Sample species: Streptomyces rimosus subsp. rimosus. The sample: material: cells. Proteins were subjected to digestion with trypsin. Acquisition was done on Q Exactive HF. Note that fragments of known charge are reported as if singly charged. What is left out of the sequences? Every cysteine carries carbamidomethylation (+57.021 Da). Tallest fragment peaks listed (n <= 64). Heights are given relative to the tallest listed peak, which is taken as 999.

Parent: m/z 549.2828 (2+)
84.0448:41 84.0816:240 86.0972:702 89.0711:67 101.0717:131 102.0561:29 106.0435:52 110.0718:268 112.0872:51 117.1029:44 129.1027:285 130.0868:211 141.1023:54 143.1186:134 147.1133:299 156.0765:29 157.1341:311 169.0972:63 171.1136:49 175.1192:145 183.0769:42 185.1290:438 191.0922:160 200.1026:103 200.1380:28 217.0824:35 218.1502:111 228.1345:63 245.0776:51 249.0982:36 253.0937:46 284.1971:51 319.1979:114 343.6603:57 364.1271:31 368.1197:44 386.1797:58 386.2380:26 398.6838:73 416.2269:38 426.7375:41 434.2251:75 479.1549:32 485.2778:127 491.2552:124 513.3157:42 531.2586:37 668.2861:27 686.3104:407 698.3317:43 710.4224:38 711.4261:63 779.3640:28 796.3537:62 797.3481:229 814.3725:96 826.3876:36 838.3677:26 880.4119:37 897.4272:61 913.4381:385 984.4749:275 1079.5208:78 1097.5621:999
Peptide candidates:
- IAVQHDDTAK (0.99)
PTMs: none
Precursor error: -0.2 ppm
Share of listed intensity explained: 77%
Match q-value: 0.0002
Organism: Streptomyces rimosus
Order not fixed by the main ion series: H5-D6
Fragment matches:
147.1133  y1
218.1502  y2
319.1979  y3
434.2251  y4
686.3104  y6
343.6603  y6^2+
814.3725  y7
913.4381  y8
984.4749  y9
185.1290  b2
284.1971  b3
779.3640  b7
880.4119  b8
129.1027  y1-18
130.0868  y1-17
200.1380  y2-18
796.3537  y7-18
797.3481  y7-17
398.6838  y7-18^2+
157.1341  a2
1097.5621  precursor
143.1186  internal AV-28
171.1136  internal AV
217.0824  internal DT
228.1345  internal VQ
253.0937  internal HD
368.1197  internal HDD
84.0448  Imm-Q-17
84.0816  Imm-K-17
86.0972  Imm-L/I
101.0717  Imm-Q
110.0718  Imm-H